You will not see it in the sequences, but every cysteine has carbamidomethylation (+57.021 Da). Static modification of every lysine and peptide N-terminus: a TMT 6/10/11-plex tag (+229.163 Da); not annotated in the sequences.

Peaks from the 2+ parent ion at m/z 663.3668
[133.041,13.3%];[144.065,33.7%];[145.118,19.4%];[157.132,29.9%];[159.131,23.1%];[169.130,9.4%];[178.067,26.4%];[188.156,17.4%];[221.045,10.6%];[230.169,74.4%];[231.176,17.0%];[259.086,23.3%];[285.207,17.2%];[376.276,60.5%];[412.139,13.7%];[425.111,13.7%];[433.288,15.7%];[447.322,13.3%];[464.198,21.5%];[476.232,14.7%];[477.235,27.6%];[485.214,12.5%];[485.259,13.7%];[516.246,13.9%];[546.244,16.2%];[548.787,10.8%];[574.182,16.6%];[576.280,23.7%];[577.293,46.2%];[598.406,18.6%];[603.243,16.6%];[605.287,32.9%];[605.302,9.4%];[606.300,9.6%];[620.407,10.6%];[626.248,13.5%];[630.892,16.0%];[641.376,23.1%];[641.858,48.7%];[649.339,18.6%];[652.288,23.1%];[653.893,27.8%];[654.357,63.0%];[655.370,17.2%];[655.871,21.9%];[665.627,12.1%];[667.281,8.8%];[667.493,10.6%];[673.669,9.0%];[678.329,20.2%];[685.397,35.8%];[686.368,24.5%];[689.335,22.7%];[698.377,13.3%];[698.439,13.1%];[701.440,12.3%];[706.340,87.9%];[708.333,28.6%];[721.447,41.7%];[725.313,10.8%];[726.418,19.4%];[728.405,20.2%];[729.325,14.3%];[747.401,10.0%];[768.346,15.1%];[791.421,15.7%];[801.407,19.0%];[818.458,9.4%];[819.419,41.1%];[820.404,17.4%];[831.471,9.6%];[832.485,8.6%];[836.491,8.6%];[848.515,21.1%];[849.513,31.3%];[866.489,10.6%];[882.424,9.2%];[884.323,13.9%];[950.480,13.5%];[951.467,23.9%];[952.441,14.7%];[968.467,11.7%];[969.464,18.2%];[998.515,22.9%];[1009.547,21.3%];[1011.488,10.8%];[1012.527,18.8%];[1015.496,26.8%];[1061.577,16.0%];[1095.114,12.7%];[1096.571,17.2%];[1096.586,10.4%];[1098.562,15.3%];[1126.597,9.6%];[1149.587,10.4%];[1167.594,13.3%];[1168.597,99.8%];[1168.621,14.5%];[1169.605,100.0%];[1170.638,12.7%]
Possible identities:
1. SCQTLMK, 0.99
PTMs: only the fixed ones | Molecular formula: C50[13C]8H102N12[15N]2O16S2 | Explained intensity: 27% | Cleavages seen: 6 of 6 | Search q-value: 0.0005 | Residues the ladder does not order: none
Annotation: 230.169 = tag ion, 376.276 = y(1), 477.235 = b(2), 577.293 = a(3), 605.287 = b(3), 620.407 = y(3), 654.357 = prec-H2O++, 706.340 = b(4), 721.447 = y(4), 801.407 = b(5)-H2O, 819.419 = b(5), 832.485 = y(5)-NH3, 849.513 = y(5), 950.480 = b(6), 1009.547 = y(6)

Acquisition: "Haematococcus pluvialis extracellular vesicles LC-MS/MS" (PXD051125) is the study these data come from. The study profiles the proteins of extracellular vesicles isolated from the culture medium of the microalga Haematococcus pluvialis at three growth stages (green vegetative motile, green nonmotile, red nonmotile cyst), grown under high light and sodium acetate stress. Two biological replicates per stage were TMT-labelled, pooled, and fractionated by HPLC before LC-MS/MS. EVs isolated from culture medium; proteins extracted with an exosome protein kit, reduced with DTT, alkylated with iodoacetamide, trypsin digested, C18 desalted, TMT labelled, HPLC fractionated, LC-MS/MS, MaxQuant. Sample details: organism: Haematococcus pluvialis; material: extracellular vesicles from culture medium; treatment: high light (350 µmol/m2/s) and sodium acetate (45 mM) stress; extract: exosome protein extraction kit, tryptic peptides; method: TMT labelling, HPLC fractionation, LC-MS/MS. Digestion of the proteins employed trypsin.